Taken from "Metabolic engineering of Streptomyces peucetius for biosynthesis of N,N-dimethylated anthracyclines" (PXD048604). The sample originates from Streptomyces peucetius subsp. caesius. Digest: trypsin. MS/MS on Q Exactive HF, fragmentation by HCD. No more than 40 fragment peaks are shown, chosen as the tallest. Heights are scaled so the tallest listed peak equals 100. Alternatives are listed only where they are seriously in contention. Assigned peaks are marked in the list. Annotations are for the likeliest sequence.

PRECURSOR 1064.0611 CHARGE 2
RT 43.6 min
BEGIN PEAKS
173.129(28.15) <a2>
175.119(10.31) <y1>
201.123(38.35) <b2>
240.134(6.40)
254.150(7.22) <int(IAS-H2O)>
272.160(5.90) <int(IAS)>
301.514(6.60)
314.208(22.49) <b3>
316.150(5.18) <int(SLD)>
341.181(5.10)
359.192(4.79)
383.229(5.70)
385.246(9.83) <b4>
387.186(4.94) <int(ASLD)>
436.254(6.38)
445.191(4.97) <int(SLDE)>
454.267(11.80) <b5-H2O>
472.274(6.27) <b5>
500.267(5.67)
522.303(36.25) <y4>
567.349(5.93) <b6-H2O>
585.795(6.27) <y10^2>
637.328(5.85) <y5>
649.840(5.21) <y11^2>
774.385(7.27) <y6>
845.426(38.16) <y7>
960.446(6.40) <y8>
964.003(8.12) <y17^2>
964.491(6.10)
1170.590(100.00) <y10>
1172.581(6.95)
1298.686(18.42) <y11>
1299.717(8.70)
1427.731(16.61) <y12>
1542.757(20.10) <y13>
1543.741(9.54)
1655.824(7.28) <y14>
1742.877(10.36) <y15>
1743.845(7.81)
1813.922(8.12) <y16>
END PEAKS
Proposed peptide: TVIASLDEKPLDAHDAYLR
ID confidence: 99%
Runners-up: nothing close
Calculated monoisotopic mass: 2126.1008 Da; Backbone bonds with an ion: 14 of 18; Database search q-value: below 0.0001; Precursor neutral mass: 2126.108 Da; Order not fixed by the main ion series: T1-V2, P10-L11, A16-L18